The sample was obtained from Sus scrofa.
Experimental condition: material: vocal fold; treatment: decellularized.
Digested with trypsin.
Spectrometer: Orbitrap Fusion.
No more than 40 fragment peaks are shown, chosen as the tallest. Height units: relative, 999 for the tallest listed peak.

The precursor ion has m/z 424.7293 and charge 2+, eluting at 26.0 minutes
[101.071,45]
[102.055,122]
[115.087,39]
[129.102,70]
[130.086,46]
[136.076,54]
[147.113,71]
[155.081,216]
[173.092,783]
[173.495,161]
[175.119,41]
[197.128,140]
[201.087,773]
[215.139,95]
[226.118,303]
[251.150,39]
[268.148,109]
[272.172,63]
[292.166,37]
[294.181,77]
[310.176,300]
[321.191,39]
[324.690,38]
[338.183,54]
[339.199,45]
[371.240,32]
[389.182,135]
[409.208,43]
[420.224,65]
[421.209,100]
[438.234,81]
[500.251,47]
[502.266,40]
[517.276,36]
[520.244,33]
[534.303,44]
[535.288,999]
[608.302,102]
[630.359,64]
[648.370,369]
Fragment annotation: 147.113 is y1; 310.176 is y2; 438.234 is y3; 535.288 is y4; 268.148 is y4²⁺; 648.370 is y5; 324.690 is y5²⁺; 201.087 is b2; 129.102 is y1-H2O; 130.086 is y1-NH3; 292.166 is y2-H2O; 420.224 is y3-H2O; 421.209 is y3-NH3; 517.276 is y4-H2O; 173.092 is a2; 226.118 is int PQ; 389.182 is int PQY; 502.266 is int LPQY; 101.071 is imm. Q; 102.055 is imm. E; 136.076 is imm. Y
Putative IDs: {"AELPQYK": "confident, 99%"}
Mods: none; Elemental formula: C39H61N9O12; Calculated mass: 847.4440 Da; Precursor error: +0.1 ppm; Bond coverage: 5 of 6; From protein: Myozenin-1 (MYOZ1, Q4PS85); Taxon: Sus scrofa; Measured neutral mass: 847.444 Da; Order taken from the database: A1-E2